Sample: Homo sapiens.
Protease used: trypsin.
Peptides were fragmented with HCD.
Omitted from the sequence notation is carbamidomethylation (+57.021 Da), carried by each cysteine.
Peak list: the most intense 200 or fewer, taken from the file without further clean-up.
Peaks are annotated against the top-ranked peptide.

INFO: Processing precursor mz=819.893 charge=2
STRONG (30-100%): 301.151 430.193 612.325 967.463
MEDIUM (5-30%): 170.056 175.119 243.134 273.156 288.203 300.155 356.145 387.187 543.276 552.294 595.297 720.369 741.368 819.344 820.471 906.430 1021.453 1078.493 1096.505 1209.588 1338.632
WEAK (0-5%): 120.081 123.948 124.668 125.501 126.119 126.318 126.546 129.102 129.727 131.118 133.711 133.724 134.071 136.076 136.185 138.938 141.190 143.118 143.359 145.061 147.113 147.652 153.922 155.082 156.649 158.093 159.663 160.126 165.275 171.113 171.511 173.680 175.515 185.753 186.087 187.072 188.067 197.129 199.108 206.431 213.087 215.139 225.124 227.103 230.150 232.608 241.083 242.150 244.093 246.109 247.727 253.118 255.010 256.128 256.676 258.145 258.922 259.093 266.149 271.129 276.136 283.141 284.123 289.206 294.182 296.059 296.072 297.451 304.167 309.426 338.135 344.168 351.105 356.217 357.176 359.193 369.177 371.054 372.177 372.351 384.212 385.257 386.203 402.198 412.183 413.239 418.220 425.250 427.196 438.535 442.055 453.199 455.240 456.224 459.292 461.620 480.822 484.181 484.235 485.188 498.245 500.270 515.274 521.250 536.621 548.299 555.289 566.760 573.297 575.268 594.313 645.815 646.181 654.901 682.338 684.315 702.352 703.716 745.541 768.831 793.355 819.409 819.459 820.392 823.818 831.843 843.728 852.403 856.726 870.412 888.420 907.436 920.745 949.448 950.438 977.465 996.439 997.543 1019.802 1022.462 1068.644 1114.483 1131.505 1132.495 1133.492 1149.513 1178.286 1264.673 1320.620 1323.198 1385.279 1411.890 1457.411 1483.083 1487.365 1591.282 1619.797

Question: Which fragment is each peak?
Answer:
  143.12 GL-28 internal
  155.08 PG internal
  158.09 y1-17
  170.06 b2-18
  171.11 GL internal
  175.12 y1
  188.07 b2
  199.11 EP-28 internal
  215.14 LE-28 internal
  225.12 LE-18 internal
  227.10 EP internal
  241.08 EE-18 internal
  243.13 LE internal
  259.09 EE internal
  273.16 a3
  283.14 b3-18
  300.16 GLE internal
  301.15 b3
  338.14 EPE-18 internal
  344.17 y2-17
  356.15 EPE internal
  356.22 LEL internal
  372.18 ELE internal
  402.20 a4
  412.18 b4-18
  413.24 GLEL internal
  418.22 y3
  427.20 y7-17^2+
  430.19 b4
  453.20 PEEP internal
  484.24 y8^2+
  485.19 EPEE internal
  498.25 y4-17
  515.27 y4
  543.28 b5
  595.30 y5-17
  612.33 y5
  741.37 y6
  852.40 y7-18
  870.41 y7
  949.45 y8-18
  950.44 y8-17
  967.46 y8
  1078.49 y9-18
  1096.51 y9
  1209.59 y10
  1320.62 y11-18
  1338.63 y11

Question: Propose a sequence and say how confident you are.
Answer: [+43.0058]-SGLELEPEEPPGWR, 0.99

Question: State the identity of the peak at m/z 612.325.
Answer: The peak at m/z 612.325 belongs to y5, i.e. the last 5 residues (PPGWR), charge 1+.

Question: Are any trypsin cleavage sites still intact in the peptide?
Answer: No, none.